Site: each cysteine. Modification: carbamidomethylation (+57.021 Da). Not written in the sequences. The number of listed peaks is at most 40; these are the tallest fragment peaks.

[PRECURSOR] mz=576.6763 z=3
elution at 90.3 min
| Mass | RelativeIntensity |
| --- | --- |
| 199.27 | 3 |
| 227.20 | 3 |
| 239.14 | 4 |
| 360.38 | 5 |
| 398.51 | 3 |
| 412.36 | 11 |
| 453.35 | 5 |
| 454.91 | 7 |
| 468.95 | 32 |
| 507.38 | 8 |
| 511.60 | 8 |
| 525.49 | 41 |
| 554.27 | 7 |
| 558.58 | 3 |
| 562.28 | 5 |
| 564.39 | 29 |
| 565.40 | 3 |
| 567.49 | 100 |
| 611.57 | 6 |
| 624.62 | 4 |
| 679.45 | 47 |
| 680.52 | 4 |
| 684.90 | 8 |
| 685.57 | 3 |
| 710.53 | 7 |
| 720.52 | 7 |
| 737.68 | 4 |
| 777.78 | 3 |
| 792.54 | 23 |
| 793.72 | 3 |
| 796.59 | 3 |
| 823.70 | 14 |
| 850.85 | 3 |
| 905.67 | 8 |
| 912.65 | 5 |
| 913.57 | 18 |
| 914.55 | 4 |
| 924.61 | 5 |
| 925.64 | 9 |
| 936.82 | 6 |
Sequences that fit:
#1 AKKPTALIILDGFANR	99%
Mods: none | Calculated mass: 1727.0094 Da | Bond coverage: 9 of 15 | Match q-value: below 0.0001
Marked peaks:
y3	360.38
b8(2+)	412.36
y8(2+)	453.35
b9(2+)	468.95
y4	507.38
b10(2+)	525.49
y5	564.39
y5+i	565.40
b12(2+)	611.57
y6	679.45
y6+i	680.52
b7	710.53
b14(2+)	720.52
b15(2+)	777.78
y7	792.54
y7+i	793.72
b8	823.70
y8	905.67
b9	936.82

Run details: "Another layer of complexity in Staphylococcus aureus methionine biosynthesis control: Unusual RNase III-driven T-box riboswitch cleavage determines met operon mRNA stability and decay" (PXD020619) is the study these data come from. The analysed material came from Staphylococcus aureus subsp. aureus str. Newman. Peptides were produced with trypsin as the protease. Dissociation method: CID. The fragment scans are low resolution (about ±0.5 m/z).